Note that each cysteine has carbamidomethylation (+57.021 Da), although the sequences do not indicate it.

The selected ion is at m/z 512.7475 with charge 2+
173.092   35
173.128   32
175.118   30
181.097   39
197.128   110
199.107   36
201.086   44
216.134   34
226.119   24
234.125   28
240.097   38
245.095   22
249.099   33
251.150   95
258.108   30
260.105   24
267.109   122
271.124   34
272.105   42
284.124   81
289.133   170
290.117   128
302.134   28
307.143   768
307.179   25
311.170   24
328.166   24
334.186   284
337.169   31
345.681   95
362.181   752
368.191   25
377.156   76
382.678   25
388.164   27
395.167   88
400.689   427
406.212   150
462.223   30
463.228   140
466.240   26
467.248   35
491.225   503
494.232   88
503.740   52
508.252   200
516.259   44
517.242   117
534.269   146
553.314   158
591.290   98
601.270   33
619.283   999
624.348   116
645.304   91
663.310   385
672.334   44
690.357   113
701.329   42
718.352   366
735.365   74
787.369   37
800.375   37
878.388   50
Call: (-17.03)-QLHEQVCK - 0.99
Precursor error: -0.3 ppm
Explained intensity: 84%
Species: Pseudomonas aeruginosa
Stretches of unproven order: Q1-L2
What each peak is:
b5	619.28
y2	307.14
b3	362.18
b4	491.23
y6²⁺	400.69
y5	663.31
b6	718.35
a3	334.19
int LHEQ	508.25
y2-H2O	289.13
y3	406.21
y4	534.27
a4	463.23
y2-NH3	290.12
int HE	267.11
y4-NH3	517.24
a6	690.36
a2	197.13
a5	591.29
int LH	251.15
y5-H2O	645.30
int HEQ	395.17
int HEQV	494.23
int HEQ-H2O	377.16
precursor-H2O²⁺	503.74
b7	878.39
y4-H2O	516.26
b6-NH3	701.33
int EQ-H2O	240.10
y6	800.38
int HE-H2O	249.10
b5-H2O	601.27
int EQ	258.11
int QVC	388.16
int VC	260.11

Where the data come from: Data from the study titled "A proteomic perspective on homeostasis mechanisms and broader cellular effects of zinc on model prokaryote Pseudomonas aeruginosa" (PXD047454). Species: Pseudomonas aeruginosa PAO1. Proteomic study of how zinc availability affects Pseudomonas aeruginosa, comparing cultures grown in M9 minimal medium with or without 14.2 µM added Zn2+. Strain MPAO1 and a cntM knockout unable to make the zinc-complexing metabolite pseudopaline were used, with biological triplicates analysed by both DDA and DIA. Recorded for this sample: material: cells; medium: M9 minimal medium; time: 16 h (mid-log phase). Enzyme used for proteolysis: trypsin. Measured on Q Exactive.